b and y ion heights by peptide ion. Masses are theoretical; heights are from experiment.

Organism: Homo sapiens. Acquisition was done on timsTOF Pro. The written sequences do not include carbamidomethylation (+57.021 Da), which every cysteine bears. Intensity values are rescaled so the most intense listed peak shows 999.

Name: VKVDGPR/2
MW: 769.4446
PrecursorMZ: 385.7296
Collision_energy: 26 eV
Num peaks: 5
272.17 310 y2
329.19 324 y3
444.22 394 y4
543.29 859 y5
671.38 999 y6

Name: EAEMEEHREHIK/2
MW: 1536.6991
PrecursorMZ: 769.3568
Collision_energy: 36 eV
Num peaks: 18
201.09 552 b2
260.20 419 y2
330.13 504 b3
397.26 200 y3
461.17 523 b4
526.30 428 y4
590.21 371 b5
682.40 495 y5
719.26 466 b6
819.46 999 y6
856.31 780 b7
948.50 590 y7
1012.42 95 b8
1077.54 504 y8
1141.46 95 b9
1208.58 257 y9
1278.52 523 b10
1337.63 371 y10

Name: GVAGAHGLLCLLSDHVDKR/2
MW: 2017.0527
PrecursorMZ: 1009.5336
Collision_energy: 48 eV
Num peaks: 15
303.21 999 y2
418.24 533 y3
493.25 699 b6
517.31 316 y4
550.27 225 b7
654.37 716 y5
663.36 325 b8
769.40 616 y6
776.44 450 b9
856.43 300 y7
936.47 200 b10
969.51 83 y8
1082.60 458 y9
1242.63 191 y10
1468.79 200 y12

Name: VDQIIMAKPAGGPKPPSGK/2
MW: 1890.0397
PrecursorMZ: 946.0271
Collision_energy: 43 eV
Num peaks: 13
343.16 305 b3
388.22 999 y4
456.25 670 b4
485.27 950 y5
569.33 439 b5
700.37 889 b6
771.41 573 b7
824.46 439 y9
895.50 256 y10
899.50 305 b8
992.55 122 y11
1120.65 268 y12
1191.68 621 y13

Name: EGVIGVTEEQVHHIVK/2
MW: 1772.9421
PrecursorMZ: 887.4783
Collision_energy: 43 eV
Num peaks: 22
246.18 100 y2
286.14 569 b3
359.27 659 y3
399.22 260 b4
456.25 470 b5
496.32 999 y4
555.31 260 b6
633.38 400 y5
656.36 549 b7
732.45 320 y6
785.40 200 b8
860.51 340 y7
914.45 280 b9
989.55 280 y8
1042.51 220 b10
1118.60 250 y9
1141.57 260 b11
1219.64 539 y10
1278.63 100 b12
1318.71 599 y11
1375.73 300 y12
1415.69 450 b13

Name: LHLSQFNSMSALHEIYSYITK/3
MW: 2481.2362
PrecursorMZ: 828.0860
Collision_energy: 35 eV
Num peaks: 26
251.15 999 b2
361.24 133 y3
364.23 601 b3
451.27 316 b4
464.24 214 b8^2
524.31 336 y4
577.30 775 y9^2
579.32 336 b5
611.34 622 y5
633.84 550 y10^2
726.39 235 b6
733.86 235 b13^2
774.40 245 y6
798.39 459 b14^2
821.91 693 y14^2
854.93 102 b15^2
887.49 255 y7
927.47 102 b8
979.98 316 b17^2
1016.50 560 y17^2
1016.53 102 y8
1060.01 316 y18^2
1061.51 265 b18^2
1116.55 734 y19^2
1118.05 398 b19^2
1153.59 214 y9

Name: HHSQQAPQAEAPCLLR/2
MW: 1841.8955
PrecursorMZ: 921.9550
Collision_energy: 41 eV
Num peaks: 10
275.13 737 b2
362.16 246 b3
618.27 377 b5
658.37 639 y5
689.31 540 b6
786.36 672 b7
858.45 360 y7
929.49 557 y8
1154.60 999 y10
1225.64 590 y11

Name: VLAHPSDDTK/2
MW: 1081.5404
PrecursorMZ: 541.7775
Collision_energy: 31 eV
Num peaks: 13
213.16 338 b2
248.16 70 y2
284.20 408 b3
363.19 253 y3
421.26 317 b4
478.21 359 y4
565.25 331 y5
662.30 999 y6
720.37 380 b7
799.36 246 y7
835.39 331 b8
870.40 176 y8
983.48 77 y9

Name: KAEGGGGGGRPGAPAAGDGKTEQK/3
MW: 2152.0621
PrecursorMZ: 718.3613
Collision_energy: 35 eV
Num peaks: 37
275.17 182 y2
329.18 397 b3
386.20 199 b4
404.21 149 y3
414.21 292 b10^2
443.22 116 b5
467.24 287 y9^2
505.26 315 y4
526.77 260 b13^2
551.28 480 y11^2
557.27 188 b7
575.29 182 b14^2
586.80 182 y12^2
610.81 359 b15^2
614.29 375 b8
615.31 254 y13^2
646.33 508 b16^2
690.38 243 y6
732.35 155 b18^2
760.86 121 b19^2
824.91 315 b20^2
827.41 138 b10
827.42 281 y18^2
855.93 315 y19^2
862.43 116 y8
875.43 326 b21^2
884.44 292 y20^2
912.95 999 y21^2
933.46 149 y9
939.96 342 b22^2
977.47 530 y22^2
1003.99 116 b23^2
1004.50 149 y10
1012.99 453 y23^2
1052.52 138 b13
1101.55 55 y11
1326.66 304 y14

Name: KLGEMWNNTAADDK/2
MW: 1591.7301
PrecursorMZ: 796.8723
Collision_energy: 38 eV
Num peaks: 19
242.19 472 b2
262.14 670 y2
377.17 582 y3
428.25 593 b4
448.20 439 y4
519.24 637 y5
559.29 999 b5
620.29 132 y6
734.33 428 y7
745.37 230 b6
848.37 461 y8
973.46 307 b8
1034.45 110 y9
1165.49 516 y10
1216.58 768 b11
1294.54 373 y11
1331.60 241 b12
1351.56 373 y12
1464.64 121 y13

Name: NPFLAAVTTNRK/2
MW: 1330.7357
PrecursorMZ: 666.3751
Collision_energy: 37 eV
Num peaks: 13
212.10 343 b2
359.17 502 b3
417.26 331 y3
472.26 254 b4
518.30 77 y4
543.29 467 b5
614.33 124 b6
619.35 201 y5
718.42 999 y6
789.46 727 y7
860.49 597 y8
973.58 355 y9
1120.65 65 y10

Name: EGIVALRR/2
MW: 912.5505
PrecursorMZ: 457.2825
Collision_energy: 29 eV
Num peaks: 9
300.16 840 b3
331.22 682 y2
444.30 174 y3
470.26 325 b5
515.34 848 y4
614.41 999 y5
727.49 182 y6
739.45 516 b7
784.52 238 y7

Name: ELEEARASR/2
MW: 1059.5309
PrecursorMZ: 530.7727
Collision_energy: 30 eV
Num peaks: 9
243.13 117 b2
262.15 941 y2
372.18 225 b3
501.22 999 b4
560.33 233 y5
689.37 191 y6
818.41 441 y7
886.43 191 b8
931.50 308 y8